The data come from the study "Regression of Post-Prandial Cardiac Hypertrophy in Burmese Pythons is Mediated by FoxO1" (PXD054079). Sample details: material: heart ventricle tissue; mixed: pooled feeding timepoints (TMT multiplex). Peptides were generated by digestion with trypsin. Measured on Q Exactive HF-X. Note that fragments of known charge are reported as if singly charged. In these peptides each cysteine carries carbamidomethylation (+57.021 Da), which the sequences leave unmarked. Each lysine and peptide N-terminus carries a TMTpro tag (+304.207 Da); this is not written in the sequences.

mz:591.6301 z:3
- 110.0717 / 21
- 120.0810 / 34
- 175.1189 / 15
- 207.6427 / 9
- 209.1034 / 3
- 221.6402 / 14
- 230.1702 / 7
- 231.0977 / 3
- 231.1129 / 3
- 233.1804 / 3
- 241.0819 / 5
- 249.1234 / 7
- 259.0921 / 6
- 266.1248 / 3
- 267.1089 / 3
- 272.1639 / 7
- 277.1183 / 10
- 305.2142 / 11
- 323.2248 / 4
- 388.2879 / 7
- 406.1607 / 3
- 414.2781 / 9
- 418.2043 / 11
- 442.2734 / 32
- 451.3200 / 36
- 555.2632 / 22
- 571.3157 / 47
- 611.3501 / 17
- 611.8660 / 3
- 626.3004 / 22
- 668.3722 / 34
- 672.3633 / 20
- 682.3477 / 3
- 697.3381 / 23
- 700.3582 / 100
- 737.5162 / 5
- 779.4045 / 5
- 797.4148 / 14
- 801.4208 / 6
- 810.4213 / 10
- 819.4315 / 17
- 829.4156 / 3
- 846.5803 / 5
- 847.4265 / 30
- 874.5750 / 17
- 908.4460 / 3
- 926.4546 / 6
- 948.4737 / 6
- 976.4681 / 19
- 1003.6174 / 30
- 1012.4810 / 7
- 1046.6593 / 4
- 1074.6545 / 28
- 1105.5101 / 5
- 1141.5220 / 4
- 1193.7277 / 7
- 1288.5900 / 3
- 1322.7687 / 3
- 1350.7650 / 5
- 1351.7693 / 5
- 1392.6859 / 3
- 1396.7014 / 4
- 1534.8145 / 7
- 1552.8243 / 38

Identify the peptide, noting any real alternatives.
#1 HEEFEEGCK, 99%

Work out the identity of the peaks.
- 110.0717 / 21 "H immonium"
- 120.0810 / 34 "F immonium"
- 175.1189 / 15 "?"
- 207.6427 / 9 "?"
- 209.1034 / 3 "?"
- 221.6402 / 14 "b1^2"
- 230.1702 / 7 "?"
- 231.0977 / 3 "int. EE-CO"
- 231.1129 / 3 "?"
- 233.1804 / 3 "?"
- 241.0819 / 5 "int. EE-H2O"
- 249.1234 / 7 "int. EF-CO"
- 259.0921 / 6 "int. EE"
- 266.1248 / 3 "?"
- 267.1089 / 3 "?"
- 272.1639 / 7 "?"
- 277.1183 / 10 "int. EF"
- 305.2142 / 11 "cleaved tag"
- 323.2248 / 4 "?"
- 388.2879 / 7 "?"
- 406.1607 / 3 "int. EEF"
- 414.2781 / 9 "a1"
- 418.2043 / 11 "?"
- 442.2734 / 32 "b1"
- 451.3200 / 36 "y1"
- 555.2632 / 22 "?"
- 571.3157 / 47 "b2"
- 611.3501 / 17 "y2"
- 611.8660 / 3 "?"
- 626.3004 / 22 "?"
- 668.3722 / 34 "y3"
- 672.3633 / 20 "a3"
- 682.3477 / 3 "b3-H2O"
- 697.3381 / 23 "?"
- 700.3582 / 100 "b3"
- 737.5162 / 5 "?"
- 779.4045 / 5 "y4-H2O"
- 797.4148 / 14 "y4"
- 801.4208 / 6 "?"
- 810.4213 / 10 "?"
- 819.4315 / 17 "a4"
- 829.4156 / 3 "b4-H2O"
- 846.5803 / 5 "?"
- 847.4265 / 30 "b4"
- 874.5750 / 17 "?"
- 908.4460 / 3 "y5-H2O"
- 926.4546 / 6 "y5"
- 948.4737 / 6 "a5"
- 976.4681 / 19 "b5"
- 1003.6174 / 30 "?"
- 1012.4810 / 7 "?"
- 1046.6593 / 4 "?"
- 1074.6545 / 28 "?"
- 1105.5101 / 5 "b6"
- 1141.5220 / 4 "?"
- 1193.7277 / 7 "?"
- 1288.5900 / 3 "?"
- 1322.7687 / 3 "?"
- 1350.7650 / 5 "?"
- 1351.7693 / 5 "?"
- 1392.6859 / 3 "?"
- 1396.7014 / 4 "?"
- 1534.8145 / 7 "?"
- 1552.8243 / 38 "?"

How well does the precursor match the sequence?
Error in ppm: -0.7 (calculated m/z 591.6305).

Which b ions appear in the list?
b1, b2, b3, b4, b5 and b6.

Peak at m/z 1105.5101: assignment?
At m/z 1105.5101 the ion is b6, which denotes the first 6 residues (HEEFEE), charge 1+.